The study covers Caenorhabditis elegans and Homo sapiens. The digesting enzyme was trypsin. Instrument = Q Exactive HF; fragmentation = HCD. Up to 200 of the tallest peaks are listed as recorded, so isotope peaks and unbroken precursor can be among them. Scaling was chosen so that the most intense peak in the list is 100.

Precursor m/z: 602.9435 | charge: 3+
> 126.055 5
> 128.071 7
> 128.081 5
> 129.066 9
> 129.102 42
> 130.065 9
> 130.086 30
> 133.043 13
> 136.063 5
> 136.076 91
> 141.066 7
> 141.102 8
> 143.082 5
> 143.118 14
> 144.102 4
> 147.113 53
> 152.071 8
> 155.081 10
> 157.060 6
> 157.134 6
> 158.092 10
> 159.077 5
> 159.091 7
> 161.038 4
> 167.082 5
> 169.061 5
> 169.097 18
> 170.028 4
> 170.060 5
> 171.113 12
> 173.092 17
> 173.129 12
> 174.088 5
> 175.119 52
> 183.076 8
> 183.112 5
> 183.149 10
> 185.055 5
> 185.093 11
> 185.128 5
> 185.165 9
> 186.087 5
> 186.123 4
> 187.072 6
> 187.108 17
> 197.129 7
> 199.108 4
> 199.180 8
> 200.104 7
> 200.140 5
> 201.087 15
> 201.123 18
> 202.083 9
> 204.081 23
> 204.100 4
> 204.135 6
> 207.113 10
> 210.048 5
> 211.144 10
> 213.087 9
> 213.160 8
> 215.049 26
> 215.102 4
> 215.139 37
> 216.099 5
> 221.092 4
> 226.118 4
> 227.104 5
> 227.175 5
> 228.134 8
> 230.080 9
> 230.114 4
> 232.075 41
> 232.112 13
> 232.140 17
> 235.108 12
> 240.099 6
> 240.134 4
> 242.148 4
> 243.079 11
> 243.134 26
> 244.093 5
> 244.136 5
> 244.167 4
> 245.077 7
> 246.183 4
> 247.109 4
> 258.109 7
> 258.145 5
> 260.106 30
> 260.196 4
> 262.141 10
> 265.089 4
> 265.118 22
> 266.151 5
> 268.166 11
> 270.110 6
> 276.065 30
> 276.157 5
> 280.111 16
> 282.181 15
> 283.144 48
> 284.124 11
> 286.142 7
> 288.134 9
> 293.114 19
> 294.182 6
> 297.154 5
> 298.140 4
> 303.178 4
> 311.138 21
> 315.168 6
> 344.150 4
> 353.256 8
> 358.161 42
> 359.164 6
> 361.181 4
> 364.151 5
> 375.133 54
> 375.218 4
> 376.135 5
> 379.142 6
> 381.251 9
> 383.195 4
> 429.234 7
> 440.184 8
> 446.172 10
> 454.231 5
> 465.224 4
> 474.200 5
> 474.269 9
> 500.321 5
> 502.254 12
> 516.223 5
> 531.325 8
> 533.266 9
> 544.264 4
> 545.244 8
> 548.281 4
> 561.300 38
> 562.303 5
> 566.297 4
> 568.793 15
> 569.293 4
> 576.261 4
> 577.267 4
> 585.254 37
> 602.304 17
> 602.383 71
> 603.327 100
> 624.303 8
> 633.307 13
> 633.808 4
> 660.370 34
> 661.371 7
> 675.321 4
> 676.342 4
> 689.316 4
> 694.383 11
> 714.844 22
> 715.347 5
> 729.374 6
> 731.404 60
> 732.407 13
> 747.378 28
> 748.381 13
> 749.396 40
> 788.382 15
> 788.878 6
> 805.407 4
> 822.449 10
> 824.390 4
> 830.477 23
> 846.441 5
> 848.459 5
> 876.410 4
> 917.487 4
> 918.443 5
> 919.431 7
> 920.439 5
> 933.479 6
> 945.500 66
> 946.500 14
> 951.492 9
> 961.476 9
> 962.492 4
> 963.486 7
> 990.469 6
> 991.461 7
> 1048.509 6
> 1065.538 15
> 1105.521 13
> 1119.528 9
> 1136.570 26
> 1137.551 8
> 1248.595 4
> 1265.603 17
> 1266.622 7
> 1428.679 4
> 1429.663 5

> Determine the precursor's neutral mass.
1805.809 Da, calculated as (m/z − 1.00728) × 3.

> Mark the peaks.
y1 147.113
y2 262.141
y3 375.218
y4 531.325
y5 694.383
y6 822.449
y7 951.492
y8 1065.538
y8++ 533.266
y9 1136.570
y9++ 568.793
y10 1265.603
y10++ 633.307
y11 1428.679
y11++ 714.844
y12++ 788.382
b2 232.075
b3 379.142
y1-H2O 129.102
y1-NH3 130.086
y6-NH3 805.407
y7-H2O 933.479
y8-NH3 1048.509
y9-NH3 1119.528
y10-NH3 1248.595
y10-H2O++ 624.303
a2 204.081
internal-YEA 364.151
internal-FYE 440.184
internal-YRLD 548.281
Imm-C(cam) 133.043
Imm-Y 136.076
y9++ M+1 569.293
y10++ M+1 633.808
y11++ M+1 715.347
y12++ M+1 788.878

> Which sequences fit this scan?
AC(+57.02)FYEANEQYRLDK
Match probability: 99%
Alternatives: -

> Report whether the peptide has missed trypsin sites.
The missed-cleavage count is 1, with no cut after R11.

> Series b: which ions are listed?
b2 and b3.

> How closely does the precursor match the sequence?
Theory gives m/z 602.9420; the error is then +2.4 ppm.